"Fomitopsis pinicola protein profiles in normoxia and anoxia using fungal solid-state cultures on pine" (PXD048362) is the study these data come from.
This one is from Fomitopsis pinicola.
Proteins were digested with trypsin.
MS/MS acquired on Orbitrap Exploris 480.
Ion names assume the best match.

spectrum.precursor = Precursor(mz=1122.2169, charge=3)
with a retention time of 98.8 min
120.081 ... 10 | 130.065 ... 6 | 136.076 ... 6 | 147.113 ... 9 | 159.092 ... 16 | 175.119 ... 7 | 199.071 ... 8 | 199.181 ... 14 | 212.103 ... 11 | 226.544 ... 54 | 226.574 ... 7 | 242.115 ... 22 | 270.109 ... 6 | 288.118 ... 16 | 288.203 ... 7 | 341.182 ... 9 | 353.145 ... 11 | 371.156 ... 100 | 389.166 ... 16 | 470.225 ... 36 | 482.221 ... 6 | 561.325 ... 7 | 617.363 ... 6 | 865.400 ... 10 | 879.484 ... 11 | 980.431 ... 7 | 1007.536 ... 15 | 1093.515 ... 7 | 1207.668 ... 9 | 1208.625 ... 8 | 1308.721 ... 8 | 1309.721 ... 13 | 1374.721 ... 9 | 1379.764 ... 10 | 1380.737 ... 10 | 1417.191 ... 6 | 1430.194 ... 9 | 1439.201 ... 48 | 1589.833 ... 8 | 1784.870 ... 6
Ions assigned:
147.113: y1
561.325: y5
1374.721: y12
1589.833: y15
120.081: imm. F
136.076: imm. Y
Putative peptide: YGIDAVNVGDEGGFAPNVSGAEESLELLTEAIK [tentative]
Observed mass: 3363.629 Da